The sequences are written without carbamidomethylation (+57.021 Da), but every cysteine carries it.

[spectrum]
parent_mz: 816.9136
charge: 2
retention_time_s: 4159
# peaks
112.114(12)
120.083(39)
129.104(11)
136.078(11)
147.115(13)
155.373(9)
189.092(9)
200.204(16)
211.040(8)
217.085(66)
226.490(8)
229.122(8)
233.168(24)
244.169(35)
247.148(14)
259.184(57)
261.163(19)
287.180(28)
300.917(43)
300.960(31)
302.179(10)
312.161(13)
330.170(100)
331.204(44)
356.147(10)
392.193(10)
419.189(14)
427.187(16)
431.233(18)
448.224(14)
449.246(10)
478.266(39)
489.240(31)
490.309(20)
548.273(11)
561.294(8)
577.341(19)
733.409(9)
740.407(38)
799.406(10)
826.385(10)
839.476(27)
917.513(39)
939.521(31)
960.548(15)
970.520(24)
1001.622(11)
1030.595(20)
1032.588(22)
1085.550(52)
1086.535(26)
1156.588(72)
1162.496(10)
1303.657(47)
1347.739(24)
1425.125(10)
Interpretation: TDLFADMVYVFSPK (near certain)
Molecular formula: C77H113N15O22S; Precursor error: +13.5 ppm; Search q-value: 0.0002; From protein: GTP pyrophosphokinase (rsh, A0A1D2KV69); Order taken from the database: T1-D2, V10-F11
Interpreted peaks: 147.115 (y1) | 244.169 (y2) | 331.204 (y3) | 577.341 (y5) | 740.407 (y6) | 839.476 (y7) | 970.520 (y8) | 1085.550 (y9) | 1156.588 (y10) | 1303.657 (y11) | 217.085 (b2) | 330.170 (b3) | 548.273 (b5) | 129.104 (y1-H2O) | 312.161 (b3-H2O) | 189.092 (a2) | 302.179 (a3) | 229.122 (internal-DL) | 233.168 (internal-LF-CO) | 247.148 (internal-VF) | 261.163 (internal-LF) | 431.233 (internal-VFSP) | 120.083 (Imm-F) | 136.078 (Imm-Y)

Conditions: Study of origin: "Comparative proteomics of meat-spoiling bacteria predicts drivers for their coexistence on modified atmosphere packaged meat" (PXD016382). Conditions of this sample: material: bacterial cells; medium: meat simulation medium; time: exponential growth phase. Digested with trypsin. The measurements used Q Exactive HF-X as the mass spectrometer and HCD for fragmentation.